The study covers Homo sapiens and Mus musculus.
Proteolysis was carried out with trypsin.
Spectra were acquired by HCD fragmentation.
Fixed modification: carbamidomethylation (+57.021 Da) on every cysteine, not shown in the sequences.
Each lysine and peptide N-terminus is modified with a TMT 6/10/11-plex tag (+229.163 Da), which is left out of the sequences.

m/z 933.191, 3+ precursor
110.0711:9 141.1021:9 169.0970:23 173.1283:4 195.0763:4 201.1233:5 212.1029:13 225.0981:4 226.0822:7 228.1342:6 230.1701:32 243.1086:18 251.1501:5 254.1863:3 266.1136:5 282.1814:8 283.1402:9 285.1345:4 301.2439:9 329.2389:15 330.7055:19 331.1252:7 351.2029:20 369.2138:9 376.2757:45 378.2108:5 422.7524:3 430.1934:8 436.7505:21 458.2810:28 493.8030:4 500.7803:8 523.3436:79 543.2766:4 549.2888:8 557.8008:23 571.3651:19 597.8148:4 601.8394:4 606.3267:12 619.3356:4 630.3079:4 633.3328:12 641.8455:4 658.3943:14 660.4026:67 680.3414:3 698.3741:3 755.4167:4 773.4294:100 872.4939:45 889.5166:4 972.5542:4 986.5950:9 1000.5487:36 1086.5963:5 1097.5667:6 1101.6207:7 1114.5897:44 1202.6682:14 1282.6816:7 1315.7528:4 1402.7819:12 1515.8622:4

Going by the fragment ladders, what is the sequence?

The precursor's neutral mass is 2796.551 Da, given m/z 933.191 and charge 3+.

y ladder as read from the C-terminus, with water plus a proton (19.018) as the base:
y1 376.2757: +357.2579 = K(+229.16)
y2 523.3436: +147.0679 = F
y3 660.4026: +137.0590 = H
y ion 986.5950: +326.1924 = a gap, not read here
y ion 1101.6207: +115.0257 = D
y ion 1202.6682: +101.0475 = T
y ion 1315.7528: +113.0846 = L/I
y ion 1402.7819: +87.0291 = S
y ion 1515.8622: +113.0803 = L/I
The last y ion falls 1281.70 short of MH+, which corresponds to a gap, not read here

The b series goes from the N-terminus, and its starting value is a proton (1.007):
b1 329.2389: +328.2316 = V with the terminal +229.16
b2 458.2810: +129.0421 = E
b3 571.3651: +113.0841 = L/I
b4 658.3943: +87.0292 = S
b5 773.4294: +115.0351 = D
b6 872.4939: +99.0645 = V
b7 1000.5487: +128.0548 = Q
b8 1114.5897: +114.0410 = N
b10 1282.6816: +168.0919 = maybe A + P; order not shown

What the steps support is VELSDVQN[168.0919]LSLTD[326.1924]HFK; they leave the rest open. L stands for leucine or isoleucine, which have the same mass.

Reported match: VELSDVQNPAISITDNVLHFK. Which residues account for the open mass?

Gap 168.0919 -> PA (168.090)
Gap 326.1924 -> NVL (326.195)
Calculated mass 2796.543 Da; observed 2796.551 Da.

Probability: 99%
Annotation:
110.0711: Imm-H
141.1021: PA-CO internal
169.0970: PA internal
173.1283: LS-CO internal
201.1233: LS internal
212.1029: NP internal
228.1342: VQ internal
230.1701: intact tag
243.1086: QN internal
251.1501: LH internal
282.1814: PAI internal
283.1402: NPA internal
285.1345: HF internal
301.2439: a1
329.2389: b1
330.7055: y3²⁺
331.1252: TDN internal
369.2138: PAIS internal
376.2757: y1
430.1934: SDVQ internal
458.2810: b2
493.8030: y6²⁺
523.3436: y2
571.3651: b3
601.8394: y8²⁺
658.3943: b4
660.4026: y3
755.4167: b5-H2O
773.4294: b5
872.4939: b6
972.5542: a7
986.5950: y6
1000.5487: b7
1086.5963: a8
1097.5667: b8-NH3
1101.6207: y7
1114.5897: b8
1202.6682: y8
1282.6816: b10
1315.7528: y9
1402.7819: y10
1515.8622: y11